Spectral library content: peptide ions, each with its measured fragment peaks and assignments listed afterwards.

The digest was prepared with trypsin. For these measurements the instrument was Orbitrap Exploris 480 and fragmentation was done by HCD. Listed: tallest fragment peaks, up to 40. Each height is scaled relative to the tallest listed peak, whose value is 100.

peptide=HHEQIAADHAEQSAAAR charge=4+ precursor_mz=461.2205
BEGIN PEAKS
532.226|100 = b4+,
110.071|72 = imm H,
317.193|69 = y3+,
599.283|54 = y12++,
275.125|46 = b2+,
266.617|46 = b4++,
475.261|44 = y5+,
803.403|42 = y8+,
388.228|41 = y4+,
732.360|38 = y7+,
300.647|27,
175.119|27 = y1+,
101.071|26 = imm Q,
563.768|25 = y11++,
252.619|25,
309.161|24,
603.319|24 = y6+,
395.167|23 = int. HEQ,
211.100|23,
386.157|19 = b3-H2O+,
423.162|19,
645.312|18 = b5+,
323.159|18 = b5++,
404.169|17 = b3+,
590.773|17 = y12-NH3++,
429.089|16,
470.734|16 = y9++,
246.155|15 = y2+,
258.101|15 = b4-NH3++,
564.262|14,
656.328|14,
466.204|13 = int. HAEQ,
367.172|13,
102.055|13 = imm E,
324.131|13 = int. ADH,
528.245|13 = y10++,
555.754|11 = b10++,
555.260|11 = y11-NH3++,
620.275|11 = b11++,
129.102|11
END PEAKS
ID confidence: very strong

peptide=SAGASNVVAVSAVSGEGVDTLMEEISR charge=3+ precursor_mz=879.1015
BEGIN PEAKS
424.152|100,
1093.518|99 = y9+,
1333.761|95,
764.359|73 = y6+,
277.084|66,
1249.610|53 = y11+,
1522.711|41 = y14+,
120.081|39,
587.278|38 = b7+,
262.150|38 = y2+,
978.491|34 = y8+,
1107.669|33,
633.318|33 = y5+,
856.447|32 = b10+,
1111.612|27,
504.277|27 = y4+,
129.102|26,
1171.634|24,
569.270|23 = b7-H2O+,
877.448|22 = y7+,
136.075|22,
686.349|22 = b8+,
765.372|21,
1192.588|20 = y10+,
1373.689|20,
244.167|19,
175.120|19 = y1+,
757.388|19 = b9+,
187.072|19 = int. GE,
242.150|18,
1435.689|18 = y13+,
375.236|17 = y3+,
1014.533|17 = b12+,
687.339|16,
498.761|15,
159.076|15 = b2+,
1170.640|15,
817.445|15,
839.442|14 = b10-NH3+,
360.156|14
END PEAKS
ID confidence: very strong

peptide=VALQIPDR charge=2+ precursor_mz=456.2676
BEGIN PEAKS
628.341|100 = y5+,
741.424|95 = y6+,
500.282|93 = y4+,
171.112|93 = b2+,
387.198|90 = y3+,
143.118|60 = a2+,
242.149|55 = int. LQ,
812.461|52 = y7+,
120.081|48,
175.119|47 = y1+,
136.076|40,
187.144|39,
268.165|28,
110.071|26,
339.201|26 = int. QIP,
171.076|24,
244.129|23,
611.314|20 = y5-NH3+,
129.102|20,
215.139|18,
284.196|18 = b3+,
446.192|17,
226.119|17,
233.128|17,
385.245|17,
101.071|17 = imm Q,
325.187|17,
249.160|17,
634.319|16,
182.045|16,
157.133|16,
664.347|16,
754.315|15,
219.079|15,
219.148|15,
147.112|14,
357.207|13,
650.353|13,
313.186|13 = int. ALQ,
286.175|13
END PEAKS
ID confidence: very strong

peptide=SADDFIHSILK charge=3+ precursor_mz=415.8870
BEGIN PEAKS
131.081|100 = a2+,
159.076|34 = b2+,
120.081|33 = imm F,
147.113|26 = y1+,
597.370|26 = y5+,
130.086|18 = y1-NH3+,
129.102|18 = y1-H2O+,
710.458|13 = y6+,
460.312|12 = y4+,
110.071|12 = imm H,
544.292|10 = y9++,
260.196|9 = y2+,
378.129|9 = int. DDF,
231.061|8 = int. DD,
810.380|7,
857.524|6 = y7+,
235.106|6,
451.265|6 = int. IHSI,
486.776|5 = y8++,
429.264|5 = y7++,
338.181|5 = int. IHS,
187.071|5 = int. AD,
715.310|5,
628.278|4,
302.098|4 = int. ADD,
203.067|4 = int. DD-CO,
233.166|4,
303.130|4,
185.056|4,
697.302|4,
580.322|4,
579.366|3 = y5-H2O+,
345.977|3,
388.221|3,
141.066|3 = b2-H2O+,
175.119|3,
828.394|3,
600.277|3,
599.370|3,
225.099|3 = int. HS
END PEAKS
ID confidence: very strong